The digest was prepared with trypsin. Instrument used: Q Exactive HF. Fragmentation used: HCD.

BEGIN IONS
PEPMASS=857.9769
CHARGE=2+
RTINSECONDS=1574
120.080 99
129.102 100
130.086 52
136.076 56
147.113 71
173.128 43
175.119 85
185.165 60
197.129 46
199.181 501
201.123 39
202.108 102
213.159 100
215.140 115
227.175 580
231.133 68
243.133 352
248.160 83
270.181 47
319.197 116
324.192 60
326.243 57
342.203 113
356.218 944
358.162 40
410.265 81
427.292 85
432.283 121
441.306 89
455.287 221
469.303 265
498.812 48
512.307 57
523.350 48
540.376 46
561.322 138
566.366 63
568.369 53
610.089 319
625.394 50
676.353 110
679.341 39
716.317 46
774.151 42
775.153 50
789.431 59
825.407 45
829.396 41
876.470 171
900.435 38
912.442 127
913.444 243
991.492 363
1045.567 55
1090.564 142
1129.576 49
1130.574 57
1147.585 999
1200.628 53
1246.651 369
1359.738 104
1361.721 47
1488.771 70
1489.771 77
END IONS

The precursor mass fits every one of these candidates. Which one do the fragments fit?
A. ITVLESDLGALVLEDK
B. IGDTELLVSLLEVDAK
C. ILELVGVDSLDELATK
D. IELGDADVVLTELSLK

It's C: ILELVGVDSLDELATK. Matched b and y ions by option: 3 for A, 1 for B, 19 for C and 4 for D.

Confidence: 99%
Peak assignments: [(129.102, "y1-H2O+"), (130.086, "y1-NH3+"), (147.113, "y1+"), (173.128, "internal SL-CO"), (185.165, "internal LV-CO"), (199.181, "a2+"), (201.123, "internal SL"), (213.159, "internal LV"), (215.140, "internal LE-CO"), (227.175, "b2+"), (231.133, "y2-NH3+"), (243.133, "internal LE"), (248.160, "y2+"), (270.181, "internal LVG"), (319.197, "y3+"), (324.192, "internal ELV-H2O"), (342.203, "internal ELV"), (356.218, "b3+"), (358.162, "internal LDE"), (432.283, "y4+"), (441.306, "a4+"), (455.287, "internal LELV"), (469.303, "b4+"), (540.376, "a5+"), (561.322, "y5+"), (568.369, "b5+"), (625.394, "b6+"), (676.353, "y6+"), (789.431, "y7+"), (876.470, "y8+"), (991.492, "y9+"), (1090.564, "y10+"), (1129.576, "y11-H2O+"), (1130.574, "y11-H2O+ iso1"), (1147.585, "y11+"), (1246.651, "y12+"), (1359.738, "y13+"), (1488.771, "y14+"), (1489.771, "y14+ iso1")]